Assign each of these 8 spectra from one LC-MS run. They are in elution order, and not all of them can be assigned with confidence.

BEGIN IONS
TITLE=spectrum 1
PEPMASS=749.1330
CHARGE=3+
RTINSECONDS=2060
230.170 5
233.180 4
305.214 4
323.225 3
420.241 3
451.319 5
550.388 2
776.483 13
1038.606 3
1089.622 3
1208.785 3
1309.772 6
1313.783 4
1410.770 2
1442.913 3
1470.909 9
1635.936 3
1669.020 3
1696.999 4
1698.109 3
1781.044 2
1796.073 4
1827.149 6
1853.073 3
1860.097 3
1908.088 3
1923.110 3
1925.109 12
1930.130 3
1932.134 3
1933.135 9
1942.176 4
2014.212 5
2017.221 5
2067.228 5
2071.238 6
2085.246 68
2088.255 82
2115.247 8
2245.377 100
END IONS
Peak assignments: b4 = 1038.606, b5 +K[TMTpro] = 1470.909, b10 = 2014.212, b11 +G = 2071.238, b6-H2O^2 = 776.483, a5 = 1442.913, precursor = 2245.377, tag ion = 305.214
Call: [TMTpro]-EDGK[TMTpro]K[TMTpro]VFLLAGR
Confidence in the match: 55%
Other candidates: none of these - 45%

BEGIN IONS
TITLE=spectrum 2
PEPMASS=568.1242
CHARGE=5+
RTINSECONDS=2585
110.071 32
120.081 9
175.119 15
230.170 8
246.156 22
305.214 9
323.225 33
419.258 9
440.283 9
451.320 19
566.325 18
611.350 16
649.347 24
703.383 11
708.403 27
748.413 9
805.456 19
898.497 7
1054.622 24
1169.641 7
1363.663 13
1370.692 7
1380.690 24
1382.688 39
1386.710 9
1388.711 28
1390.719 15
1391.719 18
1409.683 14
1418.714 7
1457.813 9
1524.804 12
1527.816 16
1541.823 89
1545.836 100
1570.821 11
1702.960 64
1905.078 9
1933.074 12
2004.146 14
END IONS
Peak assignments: none
Call: not identified

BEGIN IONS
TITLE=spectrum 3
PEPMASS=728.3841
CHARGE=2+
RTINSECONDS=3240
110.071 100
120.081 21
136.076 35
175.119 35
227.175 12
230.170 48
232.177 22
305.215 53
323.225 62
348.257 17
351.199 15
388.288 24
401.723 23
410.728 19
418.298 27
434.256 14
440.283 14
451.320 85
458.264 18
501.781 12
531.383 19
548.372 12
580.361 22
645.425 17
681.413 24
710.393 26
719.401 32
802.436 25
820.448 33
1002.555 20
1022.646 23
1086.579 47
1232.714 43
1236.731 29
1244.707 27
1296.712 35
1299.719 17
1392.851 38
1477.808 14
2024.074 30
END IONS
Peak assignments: none
Call: no reliable match

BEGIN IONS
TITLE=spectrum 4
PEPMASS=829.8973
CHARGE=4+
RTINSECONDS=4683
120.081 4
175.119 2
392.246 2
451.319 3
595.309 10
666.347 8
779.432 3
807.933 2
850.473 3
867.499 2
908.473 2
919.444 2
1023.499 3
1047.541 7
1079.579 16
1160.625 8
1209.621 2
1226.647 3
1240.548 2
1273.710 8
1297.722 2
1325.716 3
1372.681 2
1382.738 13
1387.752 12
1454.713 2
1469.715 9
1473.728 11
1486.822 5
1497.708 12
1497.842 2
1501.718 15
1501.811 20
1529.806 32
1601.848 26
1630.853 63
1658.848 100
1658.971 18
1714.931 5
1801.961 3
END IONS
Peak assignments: none
Call: none found

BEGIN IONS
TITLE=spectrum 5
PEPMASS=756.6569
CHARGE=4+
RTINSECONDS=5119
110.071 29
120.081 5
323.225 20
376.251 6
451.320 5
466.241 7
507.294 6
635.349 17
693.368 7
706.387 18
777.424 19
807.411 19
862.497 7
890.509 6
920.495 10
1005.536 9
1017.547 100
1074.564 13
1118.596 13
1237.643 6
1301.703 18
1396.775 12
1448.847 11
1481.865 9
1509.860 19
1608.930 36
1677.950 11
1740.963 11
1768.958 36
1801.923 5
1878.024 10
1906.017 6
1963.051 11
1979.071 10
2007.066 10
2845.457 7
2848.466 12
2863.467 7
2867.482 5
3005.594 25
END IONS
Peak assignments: none
Call: unknown

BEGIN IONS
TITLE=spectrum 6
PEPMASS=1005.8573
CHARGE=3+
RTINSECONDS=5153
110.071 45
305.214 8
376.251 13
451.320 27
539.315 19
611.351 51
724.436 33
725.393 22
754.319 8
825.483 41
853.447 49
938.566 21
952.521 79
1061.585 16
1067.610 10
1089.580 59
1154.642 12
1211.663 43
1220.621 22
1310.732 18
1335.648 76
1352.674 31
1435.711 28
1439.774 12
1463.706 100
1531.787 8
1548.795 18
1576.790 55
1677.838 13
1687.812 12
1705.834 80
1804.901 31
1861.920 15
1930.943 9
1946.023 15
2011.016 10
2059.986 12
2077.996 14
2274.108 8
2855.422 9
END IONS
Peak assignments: y1 +K[TMTpro] = 451.320, y2 +C[Carbamidomethyl] = 611.351, y3 +L = 724.436, y4 +T = 825.483, y5 +L = 938.566, y6 +E = 1067.610, y7 +S = 1154.642, y8 +G = 1211.663, y9 +V = 1310.732, y10 +E = 1439.774, b1 +[TMTpro]-A = 376.251, b2 +Y = 539.315, b3 +W = 725.393, b4 +Q = 853.447, b5 +V = 952.521, b6 +H = 1089.580, b7 +M = 1220.621, b8 +D = 1335.648, b9 +Q = 1463.706, b10 +L = 1576.790, b11 +E = 1705.834, b12 +V = 1804.901, b13 +G = 1861.920, b15 +SE = 2077.996, b11-H2O = 1687.812, b14-H2O = 1930.943, b15-H2O = 2059.986, b17-H2O = 2274.108, a6 = 1061.585, a9 = 1435.711, a10 = 1548.795, a11 = 1677.838, H immonium = 110.071, tag ion = 305.214
Call: [TMTpro]-AYWQVHMDQLEVGSELTLC[Carbamidomethyl]K[TMTpro]
Confidence in the match: 99%
Other candidates: none in contention
Bonds covered: 19 of 19
Order not fixed by the main ion series: none

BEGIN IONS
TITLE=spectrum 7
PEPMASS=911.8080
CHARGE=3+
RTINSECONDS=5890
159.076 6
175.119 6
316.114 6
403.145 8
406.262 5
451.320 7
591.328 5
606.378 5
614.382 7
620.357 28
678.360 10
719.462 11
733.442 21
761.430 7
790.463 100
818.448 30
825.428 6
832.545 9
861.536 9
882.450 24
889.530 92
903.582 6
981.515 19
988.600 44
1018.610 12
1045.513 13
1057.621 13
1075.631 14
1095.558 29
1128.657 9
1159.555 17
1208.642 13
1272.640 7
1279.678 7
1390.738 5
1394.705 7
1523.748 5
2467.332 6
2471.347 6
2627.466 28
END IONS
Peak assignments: y1 +R = 175.119, y5 = 591.328, y6 +S = 678.360, y7 +F = 825.428, y8 +G = 882.450, y9 +Y = 1045.513, y10 +N = 1159.555, y11 +L = 1272.640, b1 +[TMTpro]-T = 406.262, b3 +VD = 620.357, b4 +I = 733.442, b5 +G = 790.463, b6 +V = 889.530, b7 +V = 988.600, b8 +S = 1075.631, b11 +AED = 1390.738, y7-CH4SO = 761.430, y8-CH4SO = 818.448, y9-CH4SO = 981.515, y10-CH4SO = 1095.558, y11-CH4SO = 1208.642, y12-CH4SO = 1279.678, y13-CH4SO = 1394.705, y14-CH4SO = 1523.748, b8-H2O = 1057.621, b9-H2O = 1128.657, a6 = 861.536, internal SA = 159.076, internal AED = 316.114, internal SAED = 403.145
Call: [TMTpro]-TVDIGVVSAEDALNYGFSGVM[Oxidation]LR
Confidence in the match: 99%
Other candidates: none in contention
Bonds covered: 16 of 22
Order not fixed by the main ion series: V2-D3, A9-D11, G19-L22
Likely interfering peptide: [TMTpro]-TTVLLADINDFGTVNEIYK[TMTpro], 3+, precursor 912.18. Ions: y1 = 451.320, b3 = 606.378, y2 = 614.382, b4 = 719.462, b5 = 832.545, b6 = 903.582, b7 = 1018.610

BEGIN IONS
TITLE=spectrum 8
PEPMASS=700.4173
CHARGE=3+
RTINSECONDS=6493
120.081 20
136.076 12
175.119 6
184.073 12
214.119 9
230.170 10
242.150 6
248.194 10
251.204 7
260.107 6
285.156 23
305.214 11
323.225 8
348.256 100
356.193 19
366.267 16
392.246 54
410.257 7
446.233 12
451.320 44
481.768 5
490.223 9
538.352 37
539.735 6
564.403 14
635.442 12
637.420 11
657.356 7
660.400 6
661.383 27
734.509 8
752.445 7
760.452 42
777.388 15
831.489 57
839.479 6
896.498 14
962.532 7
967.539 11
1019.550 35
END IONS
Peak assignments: none
Call: unknown

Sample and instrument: Origin (species): Rattus norvegicus. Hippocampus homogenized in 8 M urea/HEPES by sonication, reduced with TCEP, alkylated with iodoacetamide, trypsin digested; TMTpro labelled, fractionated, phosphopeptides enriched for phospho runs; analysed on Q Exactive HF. Experimental condition: material: hippocampus; time: aged (70 weeks old at start); tmt mix: ethanol gavage and water gavage rats; fraction: 17. Proteins were cut into peptides with trypsin. The peptides were measured on Q Exactive HF.